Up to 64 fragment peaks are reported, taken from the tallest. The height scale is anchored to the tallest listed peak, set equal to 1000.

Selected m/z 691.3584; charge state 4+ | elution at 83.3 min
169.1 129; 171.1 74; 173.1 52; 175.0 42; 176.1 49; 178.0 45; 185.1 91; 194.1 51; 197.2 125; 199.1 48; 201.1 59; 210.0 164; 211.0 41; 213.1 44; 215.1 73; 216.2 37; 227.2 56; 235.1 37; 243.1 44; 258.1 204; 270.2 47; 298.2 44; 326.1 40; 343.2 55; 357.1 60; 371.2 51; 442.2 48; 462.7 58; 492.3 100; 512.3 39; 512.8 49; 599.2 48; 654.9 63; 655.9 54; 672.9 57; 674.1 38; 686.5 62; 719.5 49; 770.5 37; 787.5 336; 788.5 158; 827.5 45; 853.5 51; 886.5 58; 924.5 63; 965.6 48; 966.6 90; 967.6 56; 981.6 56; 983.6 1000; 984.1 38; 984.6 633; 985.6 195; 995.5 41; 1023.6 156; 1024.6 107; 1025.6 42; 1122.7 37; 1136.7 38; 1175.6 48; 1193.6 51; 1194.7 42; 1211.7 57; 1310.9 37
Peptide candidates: {"GAEIVADTFRDFAVSTVPVTSSSHLR": "very likely, 90%"}
Modifications: none
Elemental formula: C121H192N34O40
Theoretical neutral mass: 2761.4035 Da
Precursor mass error: +0.4 ppm
Bonds covered: 7 of 25
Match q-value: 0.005
Measured neutral mass: 2761.404 Da
Residues the ladder does not order: G1-E3, V5-D11, F12-V17, P18-V19, S23-R26
Peak annotations: 258.1 is b3 | 371.2 is b4 | 492.3 is y9^2 | 512.3 is y4 | 686.5 is y6 | 770.5 is y7-17 | 787.5 is y7 | 788.5 is y7 M+1 | 965.6 is y9-18 | 966.6 is y9-17 | 967.6 is y9-17 M+1 | 983.6 is y9 | 1175.6 is b11

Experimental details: Proteolytic enzyme: trypsin. The experiment used HCD for fragmentation. The fragment scans are low resolution (about ±0.5 m/z).